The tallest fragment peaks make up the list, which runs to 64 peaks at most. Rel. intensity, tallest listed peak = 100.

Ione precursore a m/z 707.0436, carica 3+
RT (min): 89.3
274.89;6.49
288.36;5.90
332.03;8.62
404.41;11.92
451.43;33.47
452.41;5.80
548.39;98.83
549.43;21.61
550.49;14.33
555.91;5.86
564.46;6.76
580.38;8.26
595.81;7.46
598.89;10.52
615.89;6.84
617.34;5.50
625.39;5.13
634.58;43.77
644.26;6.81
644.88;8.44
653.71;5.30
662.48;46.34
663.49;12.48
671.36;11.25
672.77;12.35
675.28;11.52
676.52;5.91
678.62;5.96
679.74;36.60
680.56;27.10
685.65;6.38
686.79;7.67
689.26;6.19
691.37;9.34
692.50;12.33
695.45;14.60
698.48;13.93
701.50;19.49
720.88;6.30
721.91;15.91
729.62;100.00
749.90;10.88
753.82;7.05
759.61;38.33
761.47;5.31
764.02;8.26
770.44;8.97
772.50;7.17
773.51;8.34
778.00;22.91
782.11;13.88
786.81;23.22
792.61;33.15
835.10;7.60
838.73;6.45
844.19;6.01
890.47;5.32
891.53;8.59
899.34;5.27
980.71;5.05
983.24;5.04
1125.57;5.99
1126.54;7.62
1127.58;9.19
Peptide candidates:
1. (tmtpro)-VTWDSSFC(cam)AVNPK(tmtpro) (prob. 99%)
PTMs: a TMTpro tag on the N-terminus, carbamidomethylation on C8 and a TMTpro tag on K13 | Precursor error: +1.2 ppm | Explained intensity: 47% | Bonds covered: 8 of 12 | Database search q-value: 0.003 | Protein's organism: Homo sapiens | Observed mass: 2118.109 Da | Stretches of unproven order: T2-W3, D4-S6, C8-A9
Assigned peaks:
y2++: 274.89
y3++: 332.03
b1: 404.41
y1: 451.43
y1 M+1: 452.41
y2: 548.39
y2 M+1: 549.43
b7++: 564.46
y3: 662.48
b9++: 679.74
b3: 691.37
precursor-H2O+++: 701.50
b10++: 729.62
y4: 761.47
b11++: 786.81
b12++: 835.10
b6: 980.71
b7: 1127.58

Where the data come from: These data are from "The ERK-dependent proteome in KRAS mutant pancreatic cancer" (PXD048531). Sample origin: Homo sapiens. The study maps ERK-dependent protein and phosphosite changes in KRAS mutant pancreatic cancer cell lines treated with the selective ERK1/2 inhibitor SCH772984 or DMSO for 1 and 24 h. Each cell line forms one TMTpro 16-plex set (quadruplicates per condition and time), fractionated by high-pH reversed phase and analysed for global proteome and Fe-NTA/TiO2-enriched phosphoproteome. Proteins were cut into peptides with trypsin. MS2 spectra: CID, acquired on Orbitrap Fusion Lumos. Fragment masses are of low resolution, good to about 0.5 m/z.